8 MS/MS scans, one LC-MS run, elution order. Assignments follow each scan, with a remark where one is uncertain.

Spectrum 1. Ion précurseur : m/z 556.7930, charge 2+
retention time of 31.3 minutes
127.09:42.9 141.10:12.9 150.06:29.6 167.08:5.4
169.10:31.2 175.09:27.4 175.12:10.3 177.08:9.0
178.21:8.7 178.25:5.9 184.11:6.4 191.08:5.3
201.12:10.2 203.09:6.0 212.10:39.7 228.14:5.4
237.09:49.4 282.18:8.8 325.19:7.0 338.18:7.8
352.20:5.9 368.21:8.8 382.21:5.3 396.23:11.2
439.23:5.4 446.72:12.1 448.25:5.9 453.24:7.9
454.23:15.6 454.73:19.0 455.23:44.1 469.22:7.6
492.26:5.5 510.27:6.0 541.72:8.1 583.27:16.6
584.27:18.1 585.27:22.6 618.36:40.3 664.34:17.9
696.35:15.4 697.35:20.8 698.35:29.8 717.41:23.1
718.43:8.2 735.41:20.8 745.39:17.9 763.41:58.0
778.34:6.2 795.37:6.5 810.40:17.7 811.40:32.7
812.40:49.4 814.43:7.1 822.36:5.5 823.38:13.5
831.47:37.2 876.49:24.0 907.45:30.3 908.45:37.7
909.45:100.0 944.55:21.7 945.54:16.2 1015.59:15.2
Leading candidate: LTHTGPGVLSM [99%]
Chemical formula: C48H81N13O15S
Error: +1.7 ppm
Annotation:
- y1, 150.06
- y2, 237.09
- b3, 352.20
- b8 2+, 382.21
- b4, 453.24
- b5-H2O, 492.26
- b5, 510.27
- b7, 664.34
- a8, 735.41
- b8-H2O, 745.39
- b8, 763.41
- b9, 876.49

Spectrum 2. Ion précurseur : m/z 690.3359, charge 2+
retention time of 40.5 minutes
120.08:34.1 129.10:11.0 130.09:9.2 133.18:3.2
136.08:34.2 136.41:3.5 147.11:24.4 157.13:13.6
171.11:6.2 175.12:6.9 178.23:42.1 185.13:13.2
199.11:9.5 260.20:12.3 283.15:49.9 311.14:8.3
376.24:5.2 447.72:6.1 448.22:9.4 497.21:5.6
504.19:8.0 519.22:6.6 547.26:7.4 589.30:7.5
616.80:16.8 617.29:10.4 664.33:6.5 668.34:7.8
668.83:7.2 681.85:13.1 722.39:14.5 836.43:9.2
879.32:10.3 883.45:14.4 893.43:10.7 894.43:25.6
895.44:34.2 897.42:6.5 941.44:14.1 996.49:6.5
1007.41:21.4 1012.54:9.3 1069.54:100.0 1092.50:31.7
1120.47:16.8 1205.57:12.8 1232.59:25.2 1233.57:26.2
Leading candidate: unidentified

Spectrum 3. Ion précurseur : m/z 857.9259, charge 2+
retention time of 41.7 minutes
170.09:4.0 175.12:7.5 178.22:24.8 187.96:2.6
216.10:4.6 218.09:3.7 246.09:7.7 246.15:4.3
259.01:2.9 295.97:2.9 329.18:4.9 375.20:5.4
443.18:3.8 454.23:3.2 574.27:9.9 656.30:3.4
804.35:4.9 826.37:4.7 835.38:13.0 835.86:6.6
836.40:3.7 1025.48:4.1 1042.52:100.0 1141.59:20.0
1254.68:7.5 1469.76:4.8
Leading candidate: no peptide assigned

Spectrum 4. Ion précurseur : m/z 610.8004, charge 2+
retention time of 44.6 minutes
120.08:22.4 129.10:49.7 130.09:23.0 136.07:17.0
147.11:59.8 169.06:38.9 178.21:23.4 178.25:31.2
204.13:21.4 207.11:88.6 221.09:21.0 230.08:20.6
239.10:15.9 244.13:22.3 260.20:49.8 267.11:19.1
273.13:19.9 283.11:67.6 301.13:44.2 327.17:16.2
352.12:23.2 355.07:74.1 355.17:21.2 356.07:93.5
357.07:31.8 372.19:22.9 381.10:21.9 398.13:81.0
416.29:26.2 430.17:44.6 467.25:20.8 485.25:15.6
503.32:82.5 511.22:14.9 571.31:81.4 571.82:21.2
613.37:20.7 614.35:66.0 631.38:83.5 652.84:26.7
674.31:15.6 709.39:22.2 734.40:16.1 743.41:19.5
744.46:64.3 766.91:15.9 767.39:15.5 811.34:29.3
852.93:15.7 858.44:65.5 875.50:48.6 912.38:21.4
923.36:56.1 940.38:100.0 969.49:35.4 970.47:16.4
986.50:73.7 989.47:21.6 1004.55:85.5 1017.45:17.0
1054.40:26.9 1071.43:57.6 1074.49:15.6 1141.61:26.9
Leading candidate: no confident match

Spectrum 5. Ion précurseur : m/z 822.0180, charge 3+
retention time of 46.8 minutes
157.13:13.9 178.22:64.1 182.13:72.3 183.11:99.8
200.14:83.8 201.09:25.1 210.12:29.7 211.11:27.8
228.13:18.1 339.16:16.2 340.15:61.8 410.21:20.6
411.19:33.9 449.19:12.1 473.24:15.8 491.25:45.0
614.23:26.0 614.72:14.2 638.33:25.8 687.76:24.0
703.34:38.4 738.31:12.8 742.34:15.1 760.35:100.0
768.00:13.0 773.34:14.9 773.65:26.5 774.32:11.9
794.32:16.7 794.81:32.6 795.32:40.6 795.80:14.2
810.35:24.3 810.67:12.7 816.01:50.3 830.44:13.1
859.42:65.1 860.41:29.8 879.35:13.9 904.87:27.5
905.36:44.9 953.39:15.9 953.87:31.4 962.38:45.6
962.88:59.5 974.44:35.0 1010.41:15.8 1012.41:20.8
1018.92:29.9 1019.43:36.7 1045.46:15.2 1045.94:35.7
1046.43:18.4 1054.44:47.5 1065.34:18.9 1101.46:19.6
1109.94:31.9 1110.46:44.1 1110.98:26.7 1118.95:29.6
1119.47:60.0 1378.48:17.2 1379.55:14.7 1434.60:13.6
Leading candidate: QVEAIDYEEEFVDVGPDSQEK + a calcium ion in place of two protons (+37.947 Da) (site open) [90%]
Annotation:
- a2, 200.14
- b2-H2O, 210.12
- b2-NH3, 211.11
- b2, 228.13
- b3-H2O, 339.16
- b3-NH3, 340.15
- b4-H2O, 410.21
- b4-NH3, 411.19
- y4-H2O, 473.24
- y4, 491.25
- b6-H2O, 638.33
- y6, 703.34
- y7-H2O, 742.34
- y7, 760.35
- prec-H2O 3+, 816.01
- y8, 859.42
- y15 2+, 904.87
- y16-H2O 2+, 953.39
- y16-NH3 2+, 953.87
- y16 2+, 962.38
- y16 2+ 13C, 962.88
- y9, 974.44
- y17-NH3 2+, 1010.41
- y17 2+, 1018.92
- y18-H2O 2+, 1045.46
- y18-NH3 2+, 1045.94
- y18 2+, 1054.44
- y19-H2O 2+, 1109.94
- y19-NH3 2+, 1110.46
- y19 2+, 1118.95

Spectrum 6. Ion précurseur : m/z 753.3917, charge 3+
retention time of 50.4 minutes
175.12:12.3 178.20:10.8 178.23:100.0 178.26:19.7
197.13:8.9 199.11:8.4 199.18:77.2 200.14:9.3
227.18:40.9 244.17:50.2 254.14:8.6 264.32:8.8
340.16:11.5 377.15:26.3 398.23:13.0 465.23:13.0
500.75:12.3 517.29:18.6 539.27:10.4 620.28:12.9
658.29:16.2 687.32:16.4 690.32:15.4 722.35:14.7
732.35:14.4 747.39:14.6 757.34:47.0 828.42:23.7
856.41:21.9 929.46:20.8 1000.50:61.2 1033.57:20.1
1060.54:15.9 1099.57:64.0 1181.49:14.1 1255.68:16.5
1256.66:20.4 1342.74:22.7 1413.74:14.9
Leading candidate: IIFDNLEASGVVATAS[Dehydrated]SEEVPK [15%]; else IIFDNLEASGVVATASS[Dehydrated]EEVPK [15%]; else IIFDNLEASGVVATASSE[Dehydrated]EVPK [5%]; else IIFDNLEASGVVATASSEE[Dehydrated]VPK [5%]
Same sequence; the site is what is uncertain.
Annotation (top candidate):
- internal-VP, 197.13
- a2, 199.18
- b2, 227.18
- y2, 244.17
- internal-FDN, 377.15
- y9 2+, 465.23
- y10 2+, 500.75
- prec-H2O 3+, 747.39
- y8, 828.42
- y9, 929.46
- y10, 1000.50
- b10, 1060.54
- y11, 1099.57
- y15, 1413.74

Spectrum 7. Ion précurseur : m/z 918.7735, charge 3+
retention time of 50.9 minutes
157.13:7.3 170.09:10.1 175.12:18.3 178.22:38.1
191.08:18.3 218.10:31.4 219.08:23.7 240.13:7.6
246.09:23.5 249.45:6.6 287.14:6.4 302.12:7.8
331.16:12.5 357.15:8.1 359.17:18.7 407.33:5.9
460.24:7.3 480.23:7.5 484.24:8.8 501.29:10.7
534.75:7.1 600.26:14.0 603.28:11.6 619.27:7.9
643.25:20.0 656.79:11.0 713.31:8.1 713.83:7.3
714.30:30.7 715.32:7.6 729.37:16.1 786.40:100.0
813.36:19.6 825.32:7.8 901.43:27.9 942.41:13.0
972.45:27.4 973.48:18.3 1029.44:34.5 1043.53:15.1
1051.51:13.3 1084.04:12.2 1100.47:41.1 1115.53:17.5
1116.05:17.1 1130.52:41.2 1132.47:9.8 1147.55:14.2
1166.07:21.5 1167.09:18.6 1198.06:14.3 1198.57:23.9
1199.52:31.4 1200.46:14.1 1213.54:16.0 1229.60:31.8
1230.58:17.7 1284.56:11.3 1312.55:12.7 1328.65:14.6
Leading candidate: HHQLTMSDGALAAAAKYANQYISDR, carrying a sodium ion in place of a proton (+21.982 Da) at an undetermined site [35%]
Annotation:
- y1, 175.12
- y3-H2O, 359.17
- b14 2+, 713.83
- b9, 1029.44
- b20 2+, 1051.51
- b10, 1100.47
- b11, 1213.54
- b12, 1284.56
- y11, 1328.65

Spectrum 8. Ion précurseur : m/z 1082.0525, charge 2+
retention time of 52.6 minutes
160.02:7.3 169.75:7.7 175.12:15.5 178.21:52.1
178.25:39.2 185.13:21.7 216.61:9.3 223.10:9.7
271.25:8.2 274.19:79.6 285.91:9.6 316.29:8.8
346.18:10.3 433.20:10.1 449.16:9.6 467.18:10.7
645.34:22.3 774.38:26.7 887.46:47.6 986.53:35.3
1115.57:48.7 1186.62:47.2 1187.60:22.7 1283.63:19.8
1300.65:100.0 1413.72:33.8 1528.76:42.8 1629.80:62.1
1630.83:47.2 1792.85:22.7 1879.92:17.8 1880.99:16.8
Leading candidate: unassigned

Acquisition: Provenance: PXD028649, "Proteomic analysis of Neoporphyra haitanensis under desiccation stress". Derived from Pyropia haitanensis. The study asks how the intertidal red alga Neoporphyra haitanensis responds at the protein level to desiccation and rehydration cycling. Thalli were air-dried to set relative water contents and then rehydrated. These runs compare fully hydrated thalli with thalli dried to 5% relative water content, using label-free proteomics. The proteins had been digested by trypsin. These are HCD spectra acquired on Orbitrap Fusion Lumos.